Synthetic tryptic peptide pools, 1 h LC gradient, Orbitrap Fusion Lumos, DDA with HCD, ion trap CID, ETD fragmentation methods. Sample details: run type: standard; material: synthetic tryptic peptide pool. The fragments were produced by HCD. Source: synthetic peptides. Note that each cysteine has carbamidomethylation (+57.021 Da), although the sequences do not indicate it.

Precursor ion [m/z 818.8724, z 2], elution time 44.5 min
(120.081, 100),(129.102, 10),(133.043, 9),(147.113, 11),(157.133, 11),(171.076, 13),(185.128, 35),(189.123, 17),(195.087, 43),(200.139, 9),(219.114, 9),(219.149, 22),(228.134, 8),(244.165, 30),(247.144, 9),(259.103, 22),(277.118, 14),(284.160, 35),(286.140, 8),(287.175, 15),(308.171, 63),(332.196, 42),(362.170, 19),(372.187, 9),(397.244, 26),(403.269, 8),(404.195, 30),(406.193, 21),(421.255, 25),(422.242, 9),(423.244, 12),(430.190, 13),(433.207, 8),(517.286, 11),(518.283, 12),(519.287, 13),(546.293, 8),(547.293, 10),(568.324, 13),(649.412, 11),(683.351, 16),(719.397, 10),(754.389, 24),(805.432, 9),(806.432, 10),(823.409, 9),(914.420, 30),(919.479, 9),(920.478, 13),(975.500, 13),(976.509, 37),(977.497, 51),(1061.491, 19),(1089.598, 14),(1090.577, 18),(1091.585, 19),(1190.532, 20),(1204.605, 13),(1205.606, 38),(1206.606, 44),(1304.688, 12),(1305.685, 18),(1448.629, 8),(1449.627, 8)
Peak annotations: immonium F 120.081, immonium C(cam) 133.043, y2 189.123, b2 195.087, internal-SGN 259.103, y3-17 286.140, b3 308.171, internal-SGNL 372.187, b4 421.255, y5-17 430.190, b5 568.324, b6 683.351, b7 754.389, b8 914.420, b9 1061.491, b10 1190.532, b13 1448.629, b13 isotope 1449.627
Possible peptides:
- GHLIFDACFESGNLG, probability 99%
Mods: only the fixed ones
Share of listed intensity explained: 36%
Peptide ends: one end was not made by the enzyme
Order taken from the database: G1-H2, S11-N13, L14-G15